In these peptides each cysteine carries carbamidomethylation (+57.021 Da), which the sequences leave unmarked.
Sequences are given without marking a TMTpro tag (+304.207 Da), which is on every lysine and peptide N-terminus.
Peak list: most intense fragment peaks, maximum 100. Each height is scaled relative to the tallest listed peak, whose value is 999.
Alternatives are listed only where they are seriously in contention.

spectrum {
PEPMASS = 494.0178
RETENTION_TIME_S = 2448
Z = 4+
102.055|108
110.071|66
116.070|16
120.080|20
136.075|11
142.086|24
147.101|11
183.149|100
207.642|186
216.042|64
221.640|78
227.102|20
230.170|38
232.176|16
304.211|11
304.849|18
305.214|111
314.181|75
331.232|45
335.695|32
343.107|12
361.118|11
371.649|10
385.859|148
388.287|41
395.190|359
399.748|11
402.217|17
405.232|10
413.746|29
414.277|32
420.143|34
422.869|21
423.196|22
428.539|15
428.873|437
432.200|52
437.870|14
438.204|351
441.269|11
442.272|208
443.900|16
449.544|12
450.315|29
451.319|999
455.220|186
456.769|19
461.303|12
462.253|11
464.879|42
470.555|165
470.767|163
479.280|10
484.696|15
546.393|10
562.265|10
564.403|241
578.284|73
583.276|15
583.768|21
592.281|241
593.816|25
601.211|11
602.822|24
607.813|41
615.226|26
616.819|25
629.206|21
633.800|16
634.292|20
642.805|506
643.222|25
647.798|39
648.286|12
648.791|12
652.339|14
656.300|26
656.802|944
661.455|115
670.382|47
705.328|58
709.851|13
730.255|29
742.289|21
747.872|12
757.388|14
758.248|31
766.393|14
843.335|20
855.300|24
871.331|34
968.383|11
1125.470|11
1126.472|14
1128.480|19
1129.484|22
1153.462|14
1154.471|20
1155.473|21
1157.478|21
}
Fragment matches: 451.32 (y1 +K) | 564.40 (y2 +L) | 661.46 (y3 +P) | 331.23 (y3²⁺) | 652.34 (y7²⁺) | 709.85 (y8²⁺ +D) | 766.39 (y9²⁺ +I) | 442.27 (b1 +H) | 221.64 (b1²⁺) | 670.38 (b3 +ID) | 335.70 (b3²⁺) | 413.75 (b4²⁺ +R) | 470.77 (b5²⁺ +N) | 314.18 (b5³⁺) | 592.28 (b6²⁺ +Y(+79.97)) | 395.19 (b6³⁺) | 656.80 (b7²⁺ +E) | 438.20 (b7³⁺) | 705.33 (b8²⁺ +P) | 470.56 (b8³⁺) | 546.39 (y2-H2O) | 757.39 (y9-H2O²⁺) | 405.23 (b4-NH3²⁺) | 462.25 (b5-NH3²⁺) | 583.28 (b6-H2O²⁺) | 583.77 (b6-NH3²⁺) | 647.80 (b7-H2O²⁺) | 648.29 (b7-NH3²⁺) | 414.28 (a1) | 227.10 (int(EP)) | 629.21 (int(DRNY(+79.97))) | 643.22 (int(RNY(+79.97)E)) | 102.06 (Imm-E) | 110.07 (Imm-H) | 136.08 (Imm-Y) | 216.04 (Imm-Y(ph)) | 305.21 (intact tag) | 648.79 (b7-NH3²⁺+i)
Candidate: HIDRNY(+79.97)EPLK 0.99
Chemical formula: C73[13C]14H140N19[15N]4O26P
Calculated monoisotopic mass: 1972.0429 Da
Precursor mass error: -0.4 ppm
Explained intensity: 63%
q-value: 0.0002
Source protein: Epidermal growth factor receptor kinase substrate 8 (EPS8, Q12929)
Position in protein: 520-529
Precursor neutral mass: 1972.042 Da
Residues whose order the peaks leave open: none

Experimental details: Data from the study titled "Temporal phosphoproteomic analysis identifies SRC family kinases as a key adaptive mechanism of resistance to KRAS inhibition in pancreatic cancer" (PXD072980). The sample originates from Homo sapiens. Tryptic peptides TMT-labelled and pooled; phosphotyrosine immunoprecipitation (4G10, PT66) then Fe-NTA cleanup; C18 capillary nanoLC, DDA on Orbitrap Exploris 480; crude total peptides run on Q Exactive Plus for channel normalisation. Protease: trypsin. Measured on Orbitrap Exploris 480 (HCD).